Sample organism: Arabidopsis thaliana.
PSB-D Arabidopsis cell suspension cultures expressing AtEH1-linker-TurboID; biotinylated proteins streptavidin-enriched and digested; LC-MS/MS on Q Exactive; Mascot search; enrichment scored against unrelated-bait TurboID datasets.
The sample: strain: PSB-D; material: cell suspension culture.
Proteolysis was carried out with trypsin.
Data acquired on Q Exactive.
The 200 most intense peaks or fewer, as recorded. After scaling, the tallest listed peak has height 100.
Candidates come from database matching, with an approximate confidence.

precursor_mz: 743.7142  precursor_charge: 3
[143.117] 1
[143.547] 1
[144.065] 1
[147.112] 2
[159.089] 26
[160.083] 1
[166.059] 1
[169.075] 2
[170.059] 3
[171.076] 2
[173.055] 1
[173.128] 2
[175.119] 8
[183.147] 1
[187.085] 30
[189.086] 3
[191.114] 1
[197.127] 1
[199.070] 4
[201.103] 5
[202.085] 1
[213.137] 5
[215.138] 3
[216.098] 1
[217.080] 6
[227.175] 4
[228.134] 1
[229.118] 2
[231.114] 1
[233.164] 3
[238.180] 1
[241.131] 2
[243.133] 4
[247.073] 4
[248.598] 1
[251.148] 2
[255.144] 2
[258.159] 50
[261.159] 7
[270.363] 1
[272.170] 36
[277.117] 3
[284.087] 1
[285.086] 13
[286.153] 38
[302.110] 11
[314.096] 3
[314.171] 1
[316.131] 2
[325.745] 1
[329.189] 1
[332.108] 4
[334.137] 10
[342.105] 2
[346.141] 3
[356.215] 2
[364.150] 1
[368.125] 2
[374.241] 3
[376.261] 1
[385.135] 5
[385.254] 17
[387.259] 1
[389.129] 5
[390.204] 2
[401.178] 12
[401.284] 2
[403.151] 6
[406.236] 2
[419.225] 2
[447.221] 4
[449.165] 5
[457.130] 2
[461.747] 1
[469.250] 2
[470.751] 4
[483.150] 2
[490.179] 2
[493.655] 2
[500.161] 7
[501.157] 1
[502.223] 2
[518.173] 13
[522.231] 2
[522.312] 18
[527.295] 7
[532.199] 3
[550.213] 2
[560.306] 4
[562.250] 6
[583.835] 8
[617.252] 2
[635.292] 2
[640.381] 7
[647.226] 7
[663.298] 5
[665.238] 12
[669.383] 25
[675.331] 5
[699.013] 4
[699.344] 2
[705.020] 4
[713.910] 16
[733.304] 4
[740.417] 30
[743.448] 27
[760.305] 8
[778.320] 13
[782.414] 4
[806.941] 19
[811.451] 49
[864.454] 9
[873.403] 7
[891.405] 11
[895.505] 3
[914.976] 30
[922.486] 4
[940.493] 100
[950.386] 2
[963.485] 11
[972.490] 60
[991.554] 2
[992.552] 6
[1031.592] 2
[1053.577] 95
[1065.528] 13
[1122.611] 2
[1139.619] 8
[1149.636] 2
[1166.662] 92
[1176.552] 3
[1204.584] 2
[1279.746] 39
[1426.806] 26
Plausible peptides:
1. VWDTDGEFLLIEAAFHLPR: 99%
Mods: none
Molecular formula: C105H153N25O29
Calculated mass: 2228.1266 Da
Precursor error: -2.6 ppm
Backbone bonds with an ion: 17 of 18
Fragment ions: 175.119: y1; 272.170: y2; 385.254: y3; 522.312: y4; 669.383: y5; 740.417: y6; 811.451: y7; 940.493: y8; 470.751: y8++; 1053.577: y9; 527.295: y9++; 1166.662: y10; 583.835: y10++; 1279.746: y11; 640.381: y11++; 1426.806: y12; 713.910: y12++; 806.941: y14++; 864.454: y15++; 914.976: y16++; 972.490: y17++; 1065.528: y18++; 286.153: b2; 401.178: b3; 502.223: b4; 617.252: b5; 950.386: b8; 1176.552: b10; 255.144: y2-NH3; 922.486: y8-H2O; 461.747: y8-H2O++; 1149.636: y10-NH3; 963.485: y17-H2O++; 258.159: a2; 173.055: int. DG; 189.086: int. DT-CO; 199.070: int. DT-H2O; 215.138: int. IE-CO; 217.080: int. DT; 227.175: int. LL; 233.164: int. FL-CO; 243.133: int. IE; 251.148: int. HL; 261.159: int. FL; 277.117: int. EF; 302.110: int. WD; 314.096: int. DTD-H2O; 314.171: int. IEA; 332.108: int. DTD; 334.137: int. GEF; 356.215: int. LIE; 374.241: int. FLL; 389.129: int. DTDG; 447.221: int. GEFL; 449.165: int. DGEF; 469.250: int. AFHL; 159.089: immonium W